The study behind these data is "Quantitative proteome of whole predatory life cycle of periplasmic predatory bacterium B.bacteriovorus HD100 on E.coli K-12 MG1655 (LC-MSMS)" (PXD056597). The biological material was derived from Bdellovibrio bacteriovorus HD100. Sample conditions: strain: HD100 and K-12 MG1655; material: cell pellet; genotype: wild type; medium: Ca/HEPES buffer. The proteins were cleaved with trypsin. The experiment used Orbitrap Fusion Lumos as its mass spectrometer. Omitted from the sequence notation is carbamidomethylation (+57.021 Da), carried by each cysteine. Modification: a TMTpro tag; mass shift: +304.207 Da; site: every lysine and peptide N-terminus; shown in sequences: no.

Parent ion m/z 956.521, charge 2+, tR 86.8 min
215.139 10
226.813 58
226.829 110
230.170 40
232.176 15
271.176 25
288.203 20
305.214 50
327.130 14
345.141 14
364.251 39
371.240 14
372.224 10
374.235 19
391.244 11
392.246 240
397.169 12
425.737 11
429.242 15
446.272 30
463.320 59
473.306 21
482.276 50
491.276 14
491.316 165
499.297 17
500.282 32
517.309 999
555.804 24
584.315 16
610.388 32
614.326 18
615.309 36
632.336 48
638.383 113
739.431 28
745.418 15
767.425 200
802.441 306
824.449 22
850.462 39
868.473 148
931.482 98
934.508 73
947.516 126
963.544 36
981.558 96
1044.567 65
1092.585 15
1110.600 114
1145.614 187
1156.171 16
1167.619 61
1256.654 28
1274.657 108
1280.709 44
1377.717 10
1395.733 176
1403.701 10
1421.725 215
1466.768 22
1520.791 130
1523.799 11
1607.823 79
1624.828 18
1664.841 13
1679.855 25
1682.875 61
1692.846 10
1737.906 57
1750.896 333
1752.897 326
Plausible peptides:
  SVFETIEGLDAGTLR - confident, 99%
PTMs: only the fixed ones; Formula: C78[13C]7H139N19[15N]2O28; Calculated mass: 1911.0274 Da; Cleavages seen: 13 of 14; Protein's organism: Bdellovibrio bacteriovorus
Labelled peaks:
internal TI: 215.14
y2-NH3: 271.18
y2: 288.20
cleaved tag: 305.21
internal DAGT: 345.14
a1: 364.25
y3-H2O: 371.24
y3-NH3: 372.22
b1: 392.25
y4-NH3: 429.24
y4: 446.27
a2: 463.32
b2-H2O: 473.31
b2: 491.32
y5-H2O: 499.30
y5-NH3: 500.28
y5: 517.31
a3: 610.39
y6-H2O: 614.33
y6-NH3: 615.31
y6: 632.34
b3: 638.38
a4: 739.43
y7: 745.42
b4: 767.43
y8: 802.44
b5-H2O: 850.46
b5: 868.47
y9: 931.48
precursor-H2O++: 947.52
b6-H2O: 963.54
b6: 981.56
y10: 1044.57
b7-H2O: 1092.59
b7: 1110.60
y11: 1145.61
b8: 1167.62
y12-H2O: 1256.65
y12: 1274.66
b9: 1280.71
b10-H2O: 1377.72
b10: 1395.73
y13: 1421.73
b11: 1466.77
y14: 1520.79
b12: 1523.80
b13: 1624.83